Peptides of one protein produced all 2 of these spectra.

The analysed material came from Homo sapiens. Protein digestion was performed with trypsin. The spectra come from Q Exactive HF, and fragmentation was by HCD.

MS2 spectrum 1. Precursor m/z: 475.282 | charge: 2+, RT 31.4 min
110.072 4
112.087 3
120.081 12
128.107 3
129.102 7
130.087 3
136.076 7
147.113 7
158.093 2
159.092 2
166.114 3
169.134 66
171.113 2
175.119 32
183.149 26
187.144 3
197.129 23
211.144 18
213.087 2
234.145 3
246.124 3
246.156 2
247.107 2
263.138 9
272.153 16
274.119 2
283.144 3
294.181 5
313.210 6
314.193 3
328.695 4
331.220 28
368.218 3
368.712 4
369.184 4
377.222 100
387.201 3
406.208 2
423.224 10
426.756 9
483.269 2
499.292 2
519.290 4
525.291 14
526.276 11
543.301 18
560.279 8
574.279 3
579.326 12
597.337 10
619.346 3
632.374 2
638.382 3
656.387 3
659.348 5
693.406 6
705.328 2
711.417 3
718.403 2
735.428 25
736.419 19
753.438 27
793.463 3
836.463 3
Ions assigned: {"175.119": "y1", "331.220": "y2", "543.301": "y4", "272.153": "y4^2", "656.387": "y5", "328.695": "y5^2", "753.438": "y6", "377.222": "y6^2", "426.756": "y7^2", "197.129": "b2", "294.181": "b3", "619.346": "b6", "158.093": "y1-NH3", "313.210": "y2-H2O", "314.193": "y2-NH3", "525.291": "y4-H2O", "526.276": "y4-NH3", "735.428": "y6-H2O", "368.218": "y6-H2O^2", "368.712": "y6-NH3^2", "169.134": "a2", "183.149": "internal PL-CO", "211.144": "internal PL", "213.087": "internal PD", "423.224": "internal PLPD", "579.326": "internal PLPDR", "112.087": "imm R-NH3"}
Ranked matches:
* PVPLPDRR - confident, 99%

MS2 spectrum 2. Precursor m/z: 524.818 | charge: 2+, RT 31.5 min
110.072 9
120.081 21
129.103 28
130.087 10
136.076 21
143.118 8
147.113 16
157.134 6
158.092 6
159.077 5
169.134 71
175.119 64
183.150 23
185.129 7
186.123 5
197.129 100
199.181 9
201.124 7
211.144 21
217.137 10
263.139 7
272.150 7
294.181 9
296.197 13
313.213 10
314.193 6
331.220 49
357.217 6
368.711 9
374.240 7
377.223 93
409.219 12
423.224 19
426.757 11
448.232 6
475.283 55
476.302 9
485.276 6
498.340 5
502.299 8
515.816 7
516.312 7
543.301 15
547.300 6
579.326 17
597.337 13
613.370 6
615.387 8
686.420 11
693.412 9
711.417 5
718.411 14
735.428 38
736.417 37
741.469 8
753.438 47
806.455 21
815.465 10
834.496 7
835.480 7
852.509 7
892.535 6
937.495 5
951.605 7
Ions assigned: {"175.119": "y1", "331.220": "y2", "543.301": "y4", "753.438": "y6", "377.223": "y6^2", "852.509": "y7", "426.757": "y7^2", "475.283": "y8^2", "197.129": "b2", "296.197": "b3", "718.411": "b7", "158.092": "y1-NH3", "313.213": "y2-H2O", "314.193": "y2-NH3", "735.428": "y6-H2O", "736.417": "y6-NH3", "368.711": "y6-NH3^2", "834.496": "y7-H2O", "835.480": "y7-NH3", "169.134": "a2", "515.816": "prec-H2O^2", "183.150": "internal PL-CO", "211.144": "internal PL", "294.181": "internal PVP", "423.224": "internal PLPD", "579.326": "internal PLPDR"}
Ranked matches:
* VPVPLPDRR - confident, 99%

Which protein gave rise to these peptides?
Small ribosomal subunit protein uS7m (MRPS7, Q9Y2R9).

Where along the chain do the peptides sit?
VPVPLPDRR (170-178), PVPLPDRR (171-178).

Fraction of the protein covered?
Coverage: 9 of 242 residues, 4%.